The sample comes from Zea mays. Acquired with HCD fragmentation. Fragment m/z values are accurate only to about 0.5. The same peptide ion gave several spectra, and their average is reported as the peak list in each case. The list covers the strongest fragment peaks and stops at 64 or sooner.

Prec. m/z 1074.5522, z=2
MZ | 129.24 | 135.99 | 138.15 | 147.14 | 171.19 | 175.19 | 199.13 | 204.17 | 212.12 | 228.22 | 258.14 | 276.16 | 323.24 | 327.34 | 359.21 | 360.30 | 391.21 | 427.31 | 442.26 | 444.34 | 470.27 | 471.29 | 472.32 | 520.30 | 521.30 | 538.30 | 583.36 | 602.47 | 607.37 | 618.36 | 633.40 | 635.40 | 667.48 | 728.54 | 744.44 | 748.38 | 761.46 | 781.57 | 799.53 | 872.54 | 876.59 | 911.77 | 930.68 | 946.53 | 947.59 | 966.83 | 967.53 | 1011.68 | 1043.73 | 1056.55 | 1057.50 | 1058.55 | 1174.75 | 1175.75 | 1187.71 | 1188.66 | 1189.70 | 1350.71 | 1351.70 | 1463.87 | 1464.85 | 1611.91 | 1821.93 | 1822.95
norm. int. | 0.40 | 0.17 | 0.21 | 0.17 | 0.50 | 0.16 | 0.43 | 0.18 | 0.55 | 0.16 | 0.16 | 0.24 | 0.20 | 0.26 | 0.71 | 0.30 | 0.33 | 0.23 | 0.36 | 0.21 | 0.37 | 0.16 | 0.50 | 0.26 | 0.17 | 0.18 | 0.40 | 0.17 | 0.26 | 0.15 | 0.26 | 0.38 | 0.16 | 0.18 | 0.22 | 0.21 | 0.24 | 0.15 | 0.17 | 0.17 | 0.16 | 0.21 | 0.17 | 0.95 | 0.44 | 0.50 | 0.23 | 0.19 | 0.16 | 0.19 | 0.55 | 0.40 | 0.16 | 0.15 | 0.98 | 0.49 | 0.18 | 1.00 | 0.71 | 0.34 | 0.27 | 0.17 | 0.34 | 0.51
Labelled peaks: 147.14 is y(1) +K, 276.16 is y(2) +E, 391.21 is y(3) +D, 633.40 is y(5) +LE, 761.46 is y(6) +Q, 946.53 is y(8) +GQ, 1187.71 is y(10) +IQ, 1350.71 is y(11) +Y, 1463.87 is y(12) +L, 1821.93 is y(15) +PNF, 911.77 is y(15)^2, 199.13 is b(2) +VV, 327.34 is b(3) +Q, 538.30 is b(5) +PN, 129.24 is y(1)-H2O, 258.14 is y(2)-H2O, 744.44 is y(6)-NH3, 872.54 is y(7)-NH3, 667.48 is b(6)-H2O, 781.57 is b(7)-NH3, 1611.91 is b(14)-NH3, 171.19 is a(2), 1174.75 is a(10), 520.30 is y(4) or b(5)-H2O, 1056.55 is y(9)-H2O or b(9)-H2O, 135.99 is imm(Y), 947.59 is y(8) 13C, 1188.66 is y(10) 13C, 1351.70 is y(11) 13C, 1464.85 is y(12) 13C
Best hit: VVQPNFLYIQGQQLEDEK, 0.99
Modified residues: none
Intensity explained: 52%
Order taken from the database: P4-N5, I9-Q10, G11-Q12, L14-E15